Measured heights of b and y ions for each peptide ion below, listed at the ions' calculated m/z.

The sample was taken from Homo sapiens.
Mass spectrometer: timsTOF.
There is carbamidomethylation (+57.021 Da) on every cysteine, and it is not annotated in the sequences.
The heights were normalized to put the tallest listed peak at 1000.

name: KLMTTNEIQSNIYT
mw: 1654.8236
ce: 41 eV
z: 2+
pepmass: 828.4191
productMz: [283.129, 474.274, 575.322, 818.408, 931.492, 1260.625, 1373.709]
int: [1000, 430, 93, 766, 421, 84, 206]
ion: ["y2", "b4", "b5", "b7", "b8", "b11", "b12"]

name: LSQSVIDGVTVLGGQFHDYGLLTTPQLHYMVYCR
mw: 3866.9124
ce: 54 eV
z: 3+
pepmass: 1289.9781
productMz: [416.214, 498.213, 515.282, 597.281, 628.366, 743.393, 784.871, 841.413, 891.385, 899.483, 1269.705, 1385.167, 1563.270]
int: [526, 330, 969, 412, 454, 938, 1000, 619, 443, 691, 485, 711, 361]
ion: ["b4", "y3", "b5", "y4", "b6", "b7", "y12^2", "y13^2", "y6", "b9", "b13", "y23^2", "y27^2"]

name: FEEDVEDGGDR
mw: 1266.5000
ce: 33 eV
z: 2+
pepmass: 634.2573
productMz: [277.118, 290.146, 347.167, 404.189, 406.161, 519.216, 521.188, 620.256, 648.258, 747.327, 749.299, 862.354, 864.326, 991.396, 1120.439]
int: [396, 532, 364, 597, 422, 506, 338, 351, 1000, 513, 312, 773, 136, 435, 520]
ion: ["b2", "y2", "y3", "y4", "b3", "y5", "b4", "b5", "y6", "y7", "b6", "y8", "b7", "y9", "y10"]

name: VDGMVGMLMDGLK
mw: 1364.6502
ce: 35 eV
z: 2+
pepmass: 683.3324
productMz: [215.103, 260.197, 272.124, 317.218, 403.165, 432.245, 502.233, 563.286, 676.370, 690.295, 803.379, 807.410, 864.432, 934.419, 963.500, 1094.541, 1151.562, 1266.589]
int: [865, 388, 247, 1000, 433, 62, 230, 84, 466, 56, 214, 438, 607, 343, 719, 343, 214, 376]
ion: ["b2", "y2", "b3", "y3", "b4", "y4", "b5", "y5", "y6", "b7", "b8", "y7", "y8", "b9", "y9", "y10", "y11", "y12"]

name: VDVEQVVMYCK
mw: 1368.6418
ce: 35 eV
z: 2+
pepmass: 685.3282
productMz: [215.103, 307.143, 314.171, 470.207, 571.272, 601.247, 670.341, 700.316, 769.409, 799.384, 927.443, 1056.485, 1063.513, 1155.554, 1223.543]
int: [685, 396, 432, 270, 631, 1000, 496, 775, 865, 604, 829, 648, 351, 748, 216]
ion: ["b2", "y2", "b3", "y3", "b5", "y4", "b6", "y5", "b7", "y6", "y7", "y8", "b9", "y9", "b10"]

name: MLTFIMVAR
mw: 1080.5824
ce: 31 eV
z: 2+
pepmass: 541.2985
productMz: [346.180, 476.265, 493.248, 589.349, 606.332, 736.417, 836.441, 837.465, 950.549]
int: [905, 1000, 431, 586, 517, 655, 267, 698, 354]
ion: ["b3", "y4", "b4", "y5", "b5", "y6", "b7", "y7", "y8"]